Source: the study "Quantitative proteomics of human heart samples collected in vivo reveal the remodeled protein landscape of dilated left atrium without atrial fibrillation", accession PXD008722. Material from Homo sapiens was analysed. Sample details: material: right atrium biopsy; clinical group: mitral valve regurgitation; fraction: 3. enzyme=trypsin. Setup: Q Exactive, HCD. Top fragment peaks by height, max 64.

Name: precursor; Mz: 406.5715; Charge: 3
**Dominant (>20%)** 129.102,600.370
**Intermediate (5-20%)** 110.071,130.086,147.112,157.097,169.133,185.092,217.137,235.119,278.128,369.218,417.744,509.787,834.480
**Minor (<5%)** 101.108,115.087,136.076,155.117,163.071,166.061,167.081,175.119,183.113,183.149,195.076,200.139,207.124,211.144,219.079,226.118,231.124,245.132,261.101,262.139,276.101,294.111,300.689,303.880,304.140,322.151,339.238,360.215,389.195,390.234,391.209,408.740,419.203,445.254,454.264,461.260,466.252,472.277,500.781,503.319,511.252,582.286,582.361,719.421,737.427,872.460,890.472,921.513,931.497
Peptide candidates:
  AKPSPHPIKDK	secure
Elemental formula: C55H92N16O15
Precursor error: -0.1 ppm
Cleavages seen: 9 of 10
Protein: MYND-type zinc finger-containing chromatin reader ZMYND8 (ZMYND8, Q9ULU4)
Order not fixed by the main ion series: A1-K2
Peak annotations:
mz,ion
101.108,Imm-K
110.071,Imm-H
129.102,y1-H2O
130.086,y1-NH3
147.112,y1
183.113,b2-NH3
200.139,b2
262.139,y2
300.689,y5++
304.140,internal-SPH-H2O
322.151,internal-SPH
339.238,internal-PIK
360.215,y6-H2O++
369.218,y6++
390.234,y3
408.740,y7-H2O++
417.744,y7++
419.203,internal-PSPH
445.254,internal-PHPI
454.264,internal-PIKD
461.260,y8++
500.781,y9-H2O++
503.319,y4
509.787,y9++
582.361,y5-H2O
600.370,y5
719.421,y6-H2O
737.427,y6
834.480,y7
921.513,y8